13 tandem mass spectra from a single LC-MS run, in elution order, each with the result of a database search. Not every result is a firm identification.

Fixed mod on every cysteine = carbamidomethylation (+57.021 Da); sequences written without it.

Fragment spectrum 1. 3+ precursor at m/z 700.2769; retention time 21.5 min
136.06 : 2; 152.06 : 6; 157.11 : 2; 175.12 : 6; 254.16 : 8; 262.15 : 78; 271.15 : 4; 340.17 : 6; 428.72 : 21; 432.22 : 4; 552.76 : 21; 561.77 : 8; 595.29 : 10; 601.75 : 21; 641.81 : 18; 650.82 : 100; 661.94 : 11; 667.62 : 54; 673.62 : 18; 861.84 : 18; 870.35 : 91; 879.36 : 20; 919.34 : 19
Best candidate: RNS(ph)CNQCNEPRPEDSR, probability 90%
Elemental formula: C75H124N31O34PS2; Mass error: -0.8 ppm; Protein match: TATA-binding protein-associated factor 2N (TAF15, Q92804)
Fragment matches: 175.12 y1+, 262.15 y2+, 428.72 y7++, 271.15 b2+, 919.34 b14++, 157.11 y1-H2O+, 340.17 b3-H3PO4+, 870.35 b14-H3PO4++, 667.62 parent-H3PO4+++, 254.16 int PR, 595.29 int PRPED

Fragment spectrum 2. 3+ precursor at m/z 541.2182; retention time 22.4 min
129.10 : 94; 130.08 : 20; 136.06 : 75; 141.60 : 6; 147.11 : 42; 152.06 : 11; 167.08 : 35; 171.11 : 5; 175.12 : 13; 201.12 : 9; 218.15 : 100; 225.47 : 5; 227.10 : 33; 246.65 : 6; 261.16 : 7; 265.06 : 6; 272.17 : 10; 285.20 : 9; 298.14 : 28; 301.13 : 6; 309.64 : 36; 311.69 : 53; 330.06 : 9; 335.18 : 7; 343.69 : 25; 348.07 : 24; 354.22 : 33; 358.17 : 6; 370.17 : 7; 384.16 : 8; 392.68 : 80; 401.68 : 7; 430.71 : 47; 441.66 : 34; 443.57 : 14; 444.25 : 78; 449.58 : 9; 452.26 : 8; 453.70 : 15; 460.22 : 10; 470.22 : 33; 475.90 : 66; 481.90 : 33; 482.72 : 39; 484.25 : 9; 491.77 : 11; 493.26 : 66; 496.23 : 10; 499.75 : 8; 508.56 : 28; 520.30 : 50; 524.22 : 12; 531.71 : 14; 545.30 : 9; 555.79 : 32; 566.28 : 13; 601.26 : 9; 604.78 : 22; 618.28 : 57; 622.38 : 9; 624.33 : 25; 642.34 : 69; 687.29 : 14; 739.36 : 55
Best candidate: KRS(ph)PS(ph)PS(ph)PTPEAK, probability 98%
Elemental formula: C59H103N18O29P3; Mass error: -1.4 ppm; Protein match: SWI/SNF complex subunit SMARCC2 (SMARCC2, Q8TAQ2)
Fragment matches: 147.11 y1+, 218.15 y2+, 444.25 y4+, 545.30 y5+, 642.34 y6+, 453.70 y8++, 285.20 b2+, 129.10 y1-H2O+, 130.08 y1-NH3+, 201.12 y2-NH3+, 624.33 y6-H2O+, 354.22 b3-H3PO4+, 618.28 b5-H3PO4+, 309.64 b5-H3PO4++, 358.17 b6-H3PO4++, 441.66 b7-H3PO4++, 508.56 parent-H3PO4+++, 298.14 int PEA

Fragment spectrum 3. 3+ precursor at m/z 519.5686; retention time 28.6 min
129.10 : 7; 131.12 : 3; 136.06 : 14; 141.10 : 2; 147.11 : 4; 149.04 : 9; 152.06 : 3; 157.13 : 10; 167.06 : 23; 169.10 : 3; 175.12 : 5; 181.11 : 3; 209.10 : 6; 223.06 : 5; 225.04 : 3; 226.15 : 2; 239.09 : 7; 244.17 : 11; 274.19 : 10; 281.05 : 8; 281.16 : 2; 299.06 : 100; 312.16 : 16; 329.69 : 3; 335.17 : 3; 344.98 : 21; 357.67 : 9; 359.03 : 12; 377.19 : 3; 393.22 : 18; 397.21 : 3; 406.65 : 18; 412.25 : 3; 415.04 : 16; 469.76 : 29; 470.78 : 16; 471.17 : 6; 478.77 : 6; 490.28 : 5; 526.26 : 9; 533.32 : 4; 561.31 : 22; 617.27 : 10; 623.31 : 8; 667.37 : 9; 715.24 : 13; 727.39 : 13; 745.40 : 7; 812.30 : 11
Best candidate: ALAHPAPSPGSCS(ph)PK, probability 85% or ALAHPAPSPGS(ph)CSPK, probability 15%
Elemental formula: C63H102N19O23PS; Mass error: -0.9 ppm; Protein match: mRNA decay activator protein ZFP36L2 (ZFP36L2, P47974)
Fragment matches for the leading candidate: 147.11 y1+, 244.17 y2+, 715.24 y6+, 812.30 y7+, 406.65 y7++, 393.22 b4+, 490.28 b5+, 561.31 b6+, 281.16 b6++, 329.69 b7++, 745.40 b8+, 129.10 y1-H2O+, 226.15 y2-H2O+, 617.27 y6-H3PO4+, 357.67 y7-H3PO4++, 727.39 b8-H2O+, 157.13 a2+, 533.32 a6+, 377.19 int AHPA

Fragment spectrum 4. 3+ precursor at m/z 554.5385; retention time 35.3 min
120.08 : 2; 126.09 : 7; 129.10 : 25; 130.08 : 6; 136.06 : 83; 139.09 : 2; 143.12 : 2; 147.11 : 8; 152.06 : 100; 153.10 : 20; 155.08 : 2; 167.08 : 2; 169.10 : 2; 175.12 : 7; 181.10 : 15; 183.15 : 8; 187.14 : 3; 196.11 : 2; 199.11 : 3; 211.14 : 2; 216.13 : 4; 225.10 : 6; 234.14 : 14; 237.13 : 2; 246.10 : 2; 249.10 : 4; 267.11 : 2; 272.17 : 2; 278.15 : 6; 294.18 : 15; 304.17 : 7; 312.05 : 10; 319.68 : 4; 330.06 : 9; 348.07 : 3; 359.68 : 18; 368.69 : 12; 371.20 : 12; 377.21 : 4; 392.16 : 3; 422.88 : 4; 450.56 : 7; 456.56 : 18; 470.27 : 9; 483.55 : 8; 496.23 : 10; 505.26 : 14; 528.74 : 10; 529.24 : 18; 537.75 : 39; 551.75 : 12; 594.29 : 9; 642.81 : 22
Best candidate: T(ph)PLT(ph)S(ph)ADEHVHSK, probability 95%
Elemental formula: C60H99N18O31P3; Mass error: +0.0 ppm; Protein match: Centrosomal protein of 170 kDa (CEP170, Q5SW79)
Fragment matches: 147.11 y1+, 234.14 y2+, 371.20 y3+, 470.27 y4+, 304.17 y5++, 368.69 y6++, 392.16 b3+, 129.10 y1-H2O+, 130.08 y1-NH3+, 216.13 y2-H2O+, 359.68 y6-H2O++, 496.23 y9-H3PO4++, 181.10 b2-H3PO4+, 294.18 b3-H3PO4+

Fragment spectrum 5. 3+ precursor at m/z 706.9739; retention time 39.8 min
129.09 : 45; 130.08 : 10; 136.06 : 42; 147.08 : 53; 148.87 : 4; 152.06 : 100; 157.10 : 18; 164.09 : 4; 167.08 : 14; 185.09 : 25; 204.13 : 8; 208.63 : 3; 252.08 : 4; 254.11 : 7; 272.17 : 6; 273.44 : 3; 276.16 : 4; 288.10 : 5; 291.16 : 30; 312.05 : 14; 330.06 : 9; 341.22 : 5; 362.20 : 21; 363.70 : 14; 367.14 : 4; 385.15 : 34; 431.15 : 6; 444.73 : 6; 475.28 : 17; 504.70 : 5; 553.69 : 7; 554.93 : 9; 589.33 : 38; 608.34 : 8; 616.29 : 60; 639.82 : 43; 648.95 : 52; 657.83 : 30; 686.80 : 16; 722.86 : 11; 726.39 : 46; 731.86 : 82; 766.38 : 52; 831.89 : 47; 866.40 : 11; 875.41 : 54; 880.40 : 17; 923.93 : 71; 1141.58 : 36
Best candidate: SSPSMS(ph)PSHGMNIHNLASGK, probability 98%
Elemental formula: C83H136N27O32PS2; Mass error: -1.2 ppm; Protein match: Ran-binding protein 9 (RANBP9, Q96S59)
Fragment matches: 204.13 y2+, 291.16 y3+, 362.20 y4+, 475.28 y5+, 589.33 y6+, 726.39 y7+, 363.70 y7++, 1141.58 y11+, 639.82 y12++, 731.86 y14++, 648.95 y18+++, 130.08 y1-NH3+, 722.86 y14-H2O++, 766.38 y15-H3PO4++, 831.89 y16-H3PO4++, 875.41 y17-H3PO4++, 923.93 y18-H3PO4++, 254.11 b3-H2O+, 157.10 int SP-CO, 167.08 int SP-H2O, 185.09 int SP

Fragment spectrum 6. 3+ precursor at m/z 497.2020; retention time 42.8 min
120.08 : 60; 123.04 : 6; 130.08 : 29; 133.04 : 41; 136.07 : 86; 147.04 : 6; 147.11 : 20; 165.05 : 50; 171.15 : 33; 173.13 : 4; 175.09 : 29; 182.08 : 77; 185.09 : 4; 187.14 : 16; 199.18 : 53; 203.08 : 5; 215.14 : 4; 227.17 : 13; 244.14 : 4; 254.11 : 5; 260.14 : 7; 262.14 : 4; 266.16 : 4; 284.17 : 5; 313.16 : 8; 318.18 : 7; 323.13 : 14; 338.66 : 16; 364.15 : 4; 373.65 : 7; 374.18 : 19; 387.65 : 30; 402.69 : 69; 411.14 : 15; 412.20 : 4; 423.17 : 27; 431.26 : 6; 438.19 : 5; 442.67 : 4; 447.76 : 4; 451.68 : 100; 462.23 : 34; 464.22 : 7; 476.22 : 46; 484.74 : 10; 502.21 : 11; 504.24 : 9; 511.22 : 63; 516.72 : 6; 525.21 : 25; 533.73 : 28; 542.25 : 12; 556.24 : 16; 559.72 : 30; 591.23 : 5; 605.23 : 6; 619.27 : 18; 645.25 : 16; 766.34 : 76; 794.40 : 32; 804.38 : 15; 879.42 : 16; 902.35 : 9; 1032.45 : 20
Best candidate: SRS(ph)PHEAGFCVY, probability 85% or S(ph)RSPHEAGFCVY, probability 10%
Elemental formula: C61H89N18O22PS; Mass error: -1.0 ppm; Protein match: RNA-binding protein 12 (RBM12, Q9NTZ6)
Fragment matches for the leading candidate: 182.08 y1+, 244.14 b2+, 411.14 b3+, 645.25 b5+, 323.13 b5++, 387.65 b6++, 423.17 b7++, 902.35 b8+, 451.68 b8++, 525.21 b9++, 605.23 b10++, 313.16 b3-H3PO4+, 338.66 b6-H3PO4++, 374.18 b7-H3PO4++, 804.38 b8-H3PO4+, 402.69 b8-H3PO4++, 442.67 b8-H2O++, 476.22 b9-H3PO4++, 556.24 b10-H3PO4++, 120.08 immonium F, 133.04 immonium C(cam), 136.07 immonium Y

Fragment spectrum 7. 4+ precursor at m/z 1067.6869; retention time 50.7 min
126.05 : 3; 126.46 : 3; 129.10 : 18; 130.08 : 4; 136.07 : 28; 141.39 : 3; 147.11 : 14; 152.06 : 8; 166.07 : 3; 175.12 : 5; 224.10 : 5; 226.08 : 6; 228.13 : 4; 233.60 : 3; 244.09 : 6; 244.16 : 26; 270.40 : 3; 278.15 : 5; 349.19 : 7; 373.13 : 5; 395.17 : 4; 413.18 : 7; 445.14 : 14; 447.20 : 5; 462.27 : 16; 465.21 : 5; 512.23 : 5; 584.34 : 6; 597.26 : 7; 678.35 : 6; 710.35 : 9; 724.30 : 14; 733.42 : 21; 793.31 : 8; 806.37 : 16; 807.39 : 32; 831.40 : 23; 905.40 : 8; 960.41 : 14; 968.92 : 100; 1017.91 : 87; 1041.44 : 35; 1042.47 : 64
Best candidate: HSTSPSLDSEYNEELN(deam)EDDS(ph)QSDEKDQDAIETDAMIK isolated at M+1, probability 30% or HSTSPSLDSEYNEELNEDDS(ph)QSDEKDQ(deam)DAIETDAMIK isolated at M+1, probability 20% or HSTSPSLDSEYNEELNEDDS(ph)QSDEKDQDAIETDAMIK isolated at M+2, probability 10% or HSTSPSLDSEYNEELNEDDSQS(ph)DEKDQDAIETDAMIK isolated at M+2, probability 10%
Fragment matches for the leading candidate: 147.11 y1+, 462.27 y4+, 678.35 y6+, 807.39 y7+, 413.18 b4+, 597.26 b6+, 710.35 b7+, 1041.44 b10+, 724.30 b13++, 129.10 y1-H2O+, 130.08 y1-NH3+, 960.41 y17-NH3++, 395.17 b4-H2O+, 512.23 b10-H2O++, 373.13 int NEE, 136.07 immonium Y

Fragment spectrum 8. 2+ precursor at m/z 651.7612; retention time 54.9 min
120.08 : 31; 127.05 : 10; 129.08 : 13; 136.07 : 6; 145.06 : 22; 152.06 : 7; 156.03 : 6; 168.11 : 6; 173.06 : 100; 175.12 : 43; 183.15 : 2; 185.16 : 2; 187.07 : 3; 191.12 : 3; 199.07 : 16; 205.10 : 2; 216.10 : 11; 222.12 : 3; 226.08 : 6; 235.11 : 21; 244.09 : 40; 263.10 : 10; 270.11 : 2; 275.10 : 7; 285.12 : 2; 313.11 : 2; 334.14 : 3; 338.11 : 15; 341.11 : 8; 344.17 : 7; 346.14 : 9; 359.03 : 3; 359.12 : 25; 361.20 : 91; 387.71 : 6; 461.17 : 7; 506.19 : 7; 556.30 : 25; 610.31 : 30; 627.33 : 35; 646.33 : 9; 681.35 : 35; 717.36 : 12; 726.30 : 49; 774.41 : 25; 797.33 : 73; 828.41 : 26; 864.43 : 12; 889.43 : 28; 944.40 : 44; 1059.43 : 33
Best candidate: ENDFFNS(ph)PPR, probability 40%
Fragment matches: 175.12 y1+, 797.33 y6+, 944.40 y7+, 1059.43 y8+, 244.09 b2+, 359.12 b3+, 506.19 b4+, 226.08 b2-H2O+, 341.11 b3-H2O+, 216.10 a2+, 120.08 immonium F

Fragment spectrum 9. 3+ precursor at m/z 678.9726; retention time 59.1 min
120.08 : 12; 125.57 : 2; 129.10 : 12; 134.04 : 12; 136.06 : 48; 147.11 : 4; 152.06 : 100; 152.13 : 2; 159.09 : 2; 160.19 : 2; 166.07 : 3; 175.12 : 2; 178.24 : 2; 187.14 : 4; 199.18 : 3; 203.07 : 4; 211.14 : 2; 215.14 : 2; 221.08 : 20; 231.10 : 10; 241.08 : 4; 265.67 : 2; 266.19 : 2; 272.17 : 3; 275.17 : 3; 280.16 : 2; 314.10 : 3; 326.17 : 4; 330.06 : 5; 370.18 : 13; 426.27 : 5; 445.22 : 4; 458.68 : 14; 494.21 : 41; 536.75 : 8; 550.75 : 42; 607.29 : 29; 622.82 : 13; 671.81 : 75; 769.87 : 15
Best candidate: RGSS(ph)PDVHALLEITEESD, probability 70% or RGS(ph)SPDVHALLEITEESD, probability 20%
Protein match: Caveolae-associated protein 1 (CAVIN1, Q6NZI2)
Fragment matches for the leading candidate: 134.04 y1+, 221.08 y2+, 458.68 b8++, 494.21 b9++, 550.75 b10++, 607.29 b11++, 671.81 b12++, 203.07 y2-H2O+, 370.18 b4-H3PO4+, 445.22 b9-H3PO4++, 622.82 b12-H3PO4++, 769.87 b14-H2O++, 187.14 int IT-CO, 215.14 int IT, 231.10 int TE

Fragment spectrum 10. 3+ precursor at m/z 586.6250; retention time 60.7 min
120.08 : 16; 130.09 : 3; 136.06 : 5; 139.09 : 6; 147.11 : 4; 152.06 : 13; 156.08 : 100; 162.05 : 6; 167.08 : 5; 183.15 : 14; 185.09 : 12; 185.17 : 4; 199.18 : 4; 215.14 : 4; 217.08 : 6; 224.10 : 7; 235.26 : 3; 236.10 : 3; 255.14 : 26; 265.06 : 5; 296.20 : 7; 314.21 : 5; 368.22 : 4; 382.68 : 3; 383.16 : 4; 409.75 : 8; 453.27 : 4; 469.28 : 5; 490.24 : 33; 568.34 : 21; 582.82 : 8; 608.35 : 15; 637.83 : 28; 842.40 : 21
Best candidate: S(ph)PSELFAQHIVTIVH, probability 95% or SPS(ph)ELFAQHIVTIVH, probability 5%
Elemental formula: C77H121N20O25P; Mass error: -1.0 ppm; Protein match: Thyroid hormone receptor-associated protein 3 (THRAP3, Q9Y2W1)
Fragment matches for the leading candidate: 156.08 y1+, 255.14 y2+, 368.22 y3+, 469.28 y4+, 568.34 y5+, 409.75 y7++, 582.82 y10++, 265.06 b2+, 167.08 b2-H3PO4+, 383.16 b4-H3PO4+, 842.40 b8-H3PO4+, 490.24 b9-H3PO4++, 185.09 int PS, 215.14 int TI, 217.08 int SE, 296.20 int IVT-H2O, 314.21 int IVT, 120.08 immonium F

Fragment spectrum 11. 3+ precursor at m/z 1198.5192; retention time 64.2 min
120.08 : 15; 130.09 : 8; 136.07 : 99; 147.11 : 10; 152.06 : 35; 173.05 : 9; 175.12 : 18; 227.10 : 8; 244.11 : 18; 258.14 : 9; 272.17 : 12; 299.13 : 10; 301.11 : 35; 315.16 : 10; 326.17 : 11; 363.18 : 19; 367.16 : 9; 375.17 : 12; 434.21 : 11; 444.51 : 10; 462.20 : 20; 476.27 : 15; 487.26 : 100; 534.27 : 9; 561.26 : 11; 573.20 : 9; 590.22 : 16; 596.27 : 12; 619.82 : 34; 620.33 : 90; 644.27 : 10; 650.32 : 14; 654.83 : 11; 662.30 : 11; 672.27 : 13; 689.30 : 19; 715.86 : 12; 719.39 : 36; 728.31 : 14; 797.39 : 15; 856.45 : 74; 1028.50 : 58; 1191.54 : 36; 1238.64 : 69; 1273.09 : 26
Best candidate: GS(ph)YN(deam)GQVGWFPSNYVTEEGDSPLGDHVGSLSEK, probability 60% or GSYNGQVGWFPSNYVTEEGDS(ph)PLGDHVGSLSEK isolated at M+1, probability 20%
Fragment matches for the leading candidate: 147.11 y1+, 363.18 y3+, 476.27 y4+, 620.33 y6+, 719.39 y7+, 856.45 y8+, 1028.50 y10+, 1238.64 y12+, 619.82 y12++, 130.09 y1-NH3+, 258.14 y2-H2O+, 654.83 y13-NH3++, 590.22 b6-H3PO4+, 689.30 b7-H3PO4+, 173.05 int N(deam)G, 244.11 int GW, 299.13 int PSN, 301.11 int N(deam)GQ, 462.20 int PSNY, 120.08 immonium F, 136.07 immonium Y

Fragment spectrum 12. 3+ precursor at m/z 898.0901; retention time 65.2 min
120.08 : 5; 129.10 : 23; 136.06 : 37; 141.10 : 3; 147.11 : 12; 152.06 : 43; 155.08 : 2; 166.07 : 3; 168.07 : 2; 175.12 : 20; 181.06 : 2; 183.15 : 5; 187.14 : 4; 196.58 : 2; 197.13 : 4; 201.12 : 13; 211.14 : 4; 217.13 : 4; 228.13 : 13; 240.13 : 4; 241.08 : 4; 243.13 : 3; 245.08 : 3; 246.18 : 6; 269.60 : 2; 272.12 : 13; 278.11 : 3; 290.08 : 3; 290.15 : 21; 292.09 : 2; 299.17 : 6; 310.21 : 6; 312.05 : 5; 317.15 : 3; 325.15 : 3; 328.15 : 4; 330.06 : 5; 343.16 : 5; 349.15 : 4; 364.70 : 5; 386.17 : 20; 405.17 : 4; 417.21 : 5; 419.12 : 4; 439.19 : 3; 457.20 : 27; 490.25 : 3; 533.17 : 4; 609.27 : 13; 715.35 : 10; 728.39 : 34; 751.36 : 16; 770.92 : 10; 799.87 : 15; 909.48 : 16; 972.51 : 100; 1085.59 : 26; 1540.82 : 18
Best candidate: (carb)-DINAYNCEEPTEKLPFPIIDDR, probability 35%
Fragment matches: 175.12 y1+, 290.15 y2+, 405.17 y3+, 728.39 y6+, 364.70 y6++, 972.51 y8+, 1085.59 y9+, 1540.82 y13+, 770.92 y13++, 272.12 b2+, 386.17 b3+, 457.20 b4+, 439.19 b4-H2O+, 183.15 int LP-CO, 211.14 int LP, 228.13 int IN, 278.11 int YN, 299.17 int INA, 328.15 int EPT, 349.15 int NAY, 419.12 int CEE, 533.17 int NCEE, 120.08 immonium F

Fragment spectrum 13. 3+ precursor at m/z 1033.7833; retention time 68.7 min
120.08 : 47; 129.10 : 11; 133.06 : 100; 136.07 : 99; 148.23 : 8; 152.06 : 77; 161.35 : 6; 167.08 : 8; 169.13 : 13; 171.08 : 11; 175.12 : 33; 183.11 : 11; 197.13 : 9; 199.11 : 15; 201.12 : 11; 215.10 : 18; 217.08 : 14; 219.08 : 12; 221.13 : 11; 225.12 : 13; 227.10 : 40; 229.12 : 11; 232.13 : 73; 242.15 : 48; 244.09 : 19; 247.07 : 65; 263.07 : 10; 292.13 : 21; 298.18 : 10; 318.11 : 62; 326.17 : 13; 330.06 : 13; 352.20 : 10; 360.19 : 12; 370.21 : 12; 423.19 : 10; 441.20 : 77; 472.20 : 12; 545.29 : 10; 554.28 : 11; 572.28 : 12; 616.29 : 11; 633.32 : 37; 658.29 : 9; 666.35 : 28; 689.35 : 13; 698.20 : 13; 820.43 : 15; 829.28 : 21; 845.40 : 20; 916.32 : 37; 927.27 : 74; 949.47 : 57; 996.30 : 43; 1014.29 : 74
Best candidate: KGS(ph)DDDGGDSPVQDIDTPEVDLYQLQVN, probability 60%
Fragment matches: 133.06 y1+, 232.13 y2+, 360.19 y3+, 698.20 b6+, 927.27 b9+, 1014.29 b10+, 215.10 y2-NH3+, 829.28 b9-H3PO4+, 916.32 b10-H3PO4+, 996.30 b10-H2O+, 326.17 int PEV, 370.21 int QLQ, 441.20 int PEVD, 554.28 int PEVDL

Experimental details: Source organism: Homo sapiens. Digestion protease: trypsin. Data acquired on Q Exactive Plus.